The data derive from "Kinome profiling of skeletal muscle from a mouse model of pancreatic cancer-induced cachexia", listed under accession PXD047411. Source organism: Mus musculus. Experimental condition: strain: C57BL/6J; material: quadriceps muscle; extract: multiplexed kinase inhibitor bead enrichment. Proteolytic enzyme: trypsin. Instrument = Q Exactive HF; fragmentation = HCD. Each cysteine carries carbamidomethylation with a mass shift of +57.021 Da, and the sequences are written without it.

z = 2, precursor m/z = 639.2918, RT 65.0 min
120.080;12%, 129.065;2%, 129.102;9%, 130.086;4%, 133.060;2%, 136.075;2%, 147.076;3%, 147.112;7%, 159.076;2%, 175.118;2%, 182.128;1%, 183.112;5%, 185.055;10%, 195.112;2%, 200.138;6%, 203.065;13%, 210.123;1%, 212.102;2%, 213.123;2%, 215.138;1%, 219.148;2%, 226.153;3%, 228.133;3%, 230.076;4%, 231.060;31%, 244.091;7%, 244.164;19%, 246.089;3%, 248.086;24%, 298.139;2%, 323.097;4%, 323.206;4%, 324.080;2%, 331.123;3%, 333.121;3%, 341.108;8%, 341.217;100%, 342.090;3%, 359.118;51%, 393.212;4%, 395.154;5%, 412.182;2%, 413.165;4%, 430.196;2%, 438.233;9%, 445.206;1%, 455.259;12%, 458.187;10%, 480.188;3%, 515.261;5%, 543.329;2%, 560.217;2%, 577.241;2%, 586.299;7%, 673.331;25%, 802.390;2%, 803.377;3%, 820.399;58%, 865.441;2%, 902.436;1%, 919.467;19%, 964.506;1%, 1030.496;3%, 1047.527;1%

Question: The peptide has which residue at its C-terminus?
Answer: K (lysine).

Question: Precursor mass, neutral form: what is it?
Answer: Evaluating 2 × (m/z − 1.00728) gives 1276.569 Da.

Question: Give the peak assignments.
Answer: 120.080 = Imm-F, 129.102 = y1-H2O+, 130.086 = y1-NH3+, 147.112 = y1+, 195.112 = PP internal, 200.138 = QV-CO internal, 203.065 = a2+, 212.102 = NP internal, 226.153 = y2-H2O+, 228.133 = QV internal, 231.060 = b2+, 244.091 = DQ internal, 244.164 = y2+, 246.089 = MN internal, 323.206 = y3-H2O+, 331.123 = a3+, 333.121 = SMN internal, 341.108 = b3-H2O+, 341.217 = y3+, 342.090 = b3-NH3+, 359.118 = b3+, 438.233 = y4-NH3+, 455.259 = y4+, 458.187 = b4+, 480.188 = FSMN internal, 515.261 = y9-H2O++, 586.299 = y5+, 673.331 = y6+, 802.390 = y7-H2O+, 803.377 = y7-NH3+, 820.399 = y7+, 902.436 = y8-NH3+, 919.467 = y8+, 1030.496 = y9-NH3+, 1047.527 = y9+

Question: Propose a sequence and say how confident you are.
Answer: DDQVFSMNPPK, firm, 99%